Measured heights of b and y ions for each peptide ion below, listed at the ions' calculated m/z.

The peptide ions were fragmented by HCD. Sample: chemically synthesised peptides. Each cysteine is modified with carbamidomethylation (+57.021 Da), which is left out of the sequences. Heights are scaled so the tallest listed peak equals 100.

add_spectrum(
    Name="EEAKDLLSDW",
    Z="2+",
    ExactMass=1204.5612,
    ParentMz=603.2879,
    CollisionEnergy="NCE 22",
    peaks={
    205.097: (100, "y1"),
    259.092: (10, "b2"),
    320.124: (60, "y2"),
    330.130: (2, "b3"),
    407.156: (41, "y3"),
    501.243: (5, "b9++"),
    520.240: (14, "y4"),
    573.251: (2, "b5"),
    633.324: (1, "y5"),
    686.336: (9, "b6"),
    748.351: (3, "y6"),
    799.420: (26, "b7"),
    876.446: (6, "y7"),
    886.452: (18, "b8"),
    947.483: (21, "y8"),
    1001.479: (54, "b9"),
    1076.526: (1, "y9")
}
)

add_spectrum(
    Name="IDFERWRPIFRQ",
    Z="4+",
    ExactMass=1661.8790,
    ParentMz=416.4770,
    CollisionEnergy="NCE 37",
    peaks={
    147.076: (23, "y1"),
    229.118: (6, "b2"),
    303.178: (5, "y2"),
    330.695: (8, "y5++"),
    386.893: (13, "y8+++"),
    408.746: (4, "y6++"),
    429.907: (4, "y9+++"),
    450.246: (32, "y3"),
    454.244: (12, "b10+++"),
    478.930: (91, "y10+++"),
    501.785: (27, "y7++"),
    502.259: (43, "b7++"),
    517.272: (99, "y11+++"),
    550.785: (17, "b8++"),
    563.330: (29, "y4"),
    644.357: (5, "y9++"),
    660.383: (100, "y5"),
    680.862: (3, "b10++")
}
)

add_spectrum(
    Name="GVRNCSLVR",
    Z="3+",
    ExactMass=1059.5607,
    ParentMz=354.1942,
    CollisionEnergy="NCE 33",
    peaks={
    157.097: (4, "b2"),
    175.119: (100, "y1"),
    214.124: (3, "b4++"),
    274.187: (58, "y2"),
    313.198: (13, "b3"),
    317.671: (3, "y5++"),
    387.271: (47, "y3"),
    427.241: (15, "b4"),
    452.743: (25, "y7++"),
    474.303: (24, "y4"),
    587.272: (5, "b5"),
    634.334: (3, "y5"),
    674.304: (4, "b6"),
    748.377: (3, "y6")
}
)

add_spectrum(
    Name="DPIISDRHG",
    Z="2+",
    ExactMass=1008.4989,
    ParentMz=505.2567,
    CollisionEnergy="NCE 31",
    peaks={
    213.087: (31, "b2"),
    326.171: (38, "b3"),
    342.675: (4, "y6++"),
    369.199: (11, "y3"),
    399.211: (7, "b7++"),
    439.255: (5, "b4"),
    447.743: (33, "y8++"),
    467.741: (2, "b8++"),
    484.226: (8, "y4"),
    571.258: (79, "y5"),
    684.342: (100, "y6"),
    797.426: (32, "y7")
}
)

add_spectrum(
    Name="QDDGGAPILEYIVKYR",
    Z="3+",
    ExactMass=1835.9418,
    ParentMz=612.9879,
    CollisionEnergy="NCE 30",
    peaks={
    175.119: (7, "y1"),
    244.093: (7, "b2"),
    338.182: (8, "y2"),
    339.719: (2, "y5++"),
    421.250: (9, "y6++"),
    466.277: (11, "y3"),
    485.771: (6, "y7++"),
    542.313: (18, "y8++"),
    544.200: (3, "b6"),
    565.346: (22, "y4"),
    598.856: (6, "y9++"),
    647.382: (100, "y10++"),
    678.430: (18, "y5"),
    682.900: (10, "y11++"),
    711.411: (8, "y12++"),
    739.922: (13, "y13++"),
    754.337: (2, "b8"),
    797.435: (9, "y14++"),
    841.493: (23, "y6"),
    854.949: (5, "y15++"),
    970.536: (29, "y7"),
    996.463: (1, "b10"),
    1083.620: (26, "y8"),
    1196.704: (5, "y9"),
    1293.757: (7, "y10")
}
)

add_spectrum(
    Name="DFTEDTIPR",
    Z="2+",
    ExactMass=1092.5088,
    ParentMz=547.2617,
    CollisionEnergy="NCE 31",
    peaks={
    175.119: (13, "y1"),
    263.103: (31, "b2"),
    272.172: (44, "y2"),
    364.150: (8, "b3"),
    385.256: (10, "y3"),
    416.214: (2, "y7++"),
    486.303: (50, "y4"),
    601.330: (67, "y5"),
    709.268: (2, "b6"),
    730.373: (56, "y6"),
    831.421: (100, "y7")
}
)

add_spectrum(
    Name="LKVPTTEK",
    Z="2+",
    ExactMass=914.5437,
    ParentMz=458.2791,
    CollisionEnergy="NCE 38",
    peaks={
    147.113: (12, "y1"),
    242.186: (27, "b2"),
    276.155: (11, "y2"),
    288.155: (4, "y5++"),
    341.255: (23, "b3"),
    377.203: (32, "y3"),
    401.737: (1, "y7++"),
    478.251: (17, "y4"),
    575.304: (100, "y5"),
    674.372: (35, "y6"),
    802.467: (4, "y7")
}
)

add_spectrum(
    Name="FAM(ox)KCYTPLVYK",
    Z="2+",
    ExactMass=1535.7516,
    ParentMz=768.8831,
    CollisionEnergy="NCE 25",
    peaks={
    147.113: (19, "y1"),
    219.113: (10, "b2"),
    310.176: (100, "y2"),
    366.148: (32, "b3"),
    409.245: (18, "y3"),
    494.243: (24, "b4"),
    508.222: (3, "b8++"),
    564.764: (13, "b9++"),
    586.313: (10, "y9++"),
    614.299: (21, "b10++"),
    619.381: (50, "y5"),
    654.274: (21, "b5"),
    659.830: (83, "y10++"),
    695.349: (22, "y11++"),
    695.830: (25, "b11++"),
    720.429: (21, "y6"),
    817.337: (12, "b6"),
    883.492: (31, "y7"),
    918.385: (32, "b7"),
    1043.523: (83, "y8"),
    1128.522: (15, "b9"),
    1171.618: (38, "y9"),
    1227.590: (46, "b10"),
    1390.653: (14, "b11")
}
)

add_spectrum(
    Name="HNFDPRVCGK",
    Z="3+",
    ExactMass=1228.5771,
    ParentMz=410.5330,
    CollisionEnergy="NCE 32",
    peaks={
    147.113: (10, "y1"),
    204.134: (6, "y2"),
    252.109: (27, "b2"),
    310.171: (8, "y5++"),
    358.697: (100, "y6++"),
    364.165: (4, "y3"),
    384.183: (5, "b6++"),
    399.178: (4, "b3"),
    463.233: (4, "y4"),
    514.204: (30, "b4"),
    619.334: (3, "y5"),
    716.387: (3, "y6")
}
)

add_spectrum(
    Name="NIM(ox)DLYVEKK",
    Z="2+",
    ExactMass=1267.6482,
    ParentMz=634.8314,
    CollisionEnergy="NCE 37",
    peaks={
    147.113: (49, "y1"),
    228.134: (52, "b2"),
    275.208: (100, "y2"),
    375.170: (18, "b3"),
    404.250: (63, "y3"),
    490.197: (20, "b4"),
    503.319: (61, "y4"),
    521.268: (11, "y8++"),
    577.810: (3, "y9++"),
    603.281: (5, "b5"),
    666.382: (59, "y5"),
    779.466: (56, "y6"),
    894.493: (58, "y7"),
    1041.529: (43, "y8")
}
)

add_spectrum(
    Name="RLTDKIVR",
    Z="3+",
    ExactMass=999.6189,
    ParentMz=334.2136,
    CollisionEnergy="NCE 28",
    peaks={
    175.119: (29, "y1"),
    194.139: (5, "y3++"),
    258.187: (6, "y4++"),
    270.192: (17, "b2"),
    274.187: (90, "y2"),
    315.700: (1, "y5++"),
    364.227: (6, "b6++"),
    371.240: (17, "b3"),
    387.271: (100, "y3"),
    413.761: (1, "b7++"),
    486.267: (73, "b4"),
    515.366: (11, "y4"),
    614.362: (31, "b5"),
    630.393: (5, "y5"),
    731.441: (2, "y6")
}
)